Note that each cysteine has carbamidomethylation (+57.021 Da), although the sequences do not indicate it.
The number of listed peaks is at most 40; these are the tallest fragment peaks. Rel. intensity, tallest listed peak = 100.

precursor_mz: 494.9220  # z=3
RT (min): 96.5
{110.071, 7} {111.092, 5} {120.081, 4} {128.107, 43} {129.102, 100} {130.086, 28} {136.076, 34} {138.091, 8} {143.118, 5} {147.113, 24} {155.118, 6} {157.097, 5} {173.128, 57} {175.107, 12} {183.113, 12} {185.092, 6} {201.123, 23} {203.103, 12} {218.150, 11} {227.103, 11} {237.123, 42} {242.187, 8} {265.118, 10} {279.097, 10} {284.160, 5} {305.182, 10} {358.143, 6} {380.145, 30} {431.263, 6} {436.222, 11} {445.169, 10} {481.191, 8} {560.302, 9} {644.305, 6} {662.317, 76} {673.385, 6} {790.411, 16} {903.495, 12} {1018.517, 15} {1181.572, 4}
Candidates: {"VTTYDLKPEMSAK": "very high, 99%"}
Modified residues: none | Elemental formula: C65H107N15O22S | Precursor error: +0.4 ppm | Organism: Helicobacter pylori
Peak annotations:
129.102	y1-18
130.086	y1-17
136.076	Imm-Y
147.113	y1
173.128	a2
175.107	internal TT-28
183.113	b2-18
185.092	internal TT-18
201.123	b2
203.103	internal TT
218.150	y2
227.103	internal PE
237.123	internal TY-28
242.187	internal LK
265.118	internal TY
279.097	internal YD
284.160	b3-18
305.182	y3
358.143	internal PEM
380.145	internal TYD
436.222	y4
481.191	internal TTYD
644.305	y6-18
662.317	y6
790.411	y7
903.495	y8
1018.517	y9

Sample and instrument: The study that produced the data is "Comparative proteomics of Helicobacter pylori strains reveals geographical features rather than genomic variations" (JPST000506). Experimental condition: organism: Helicobacter pylori. The digesting enzyme was trypsin.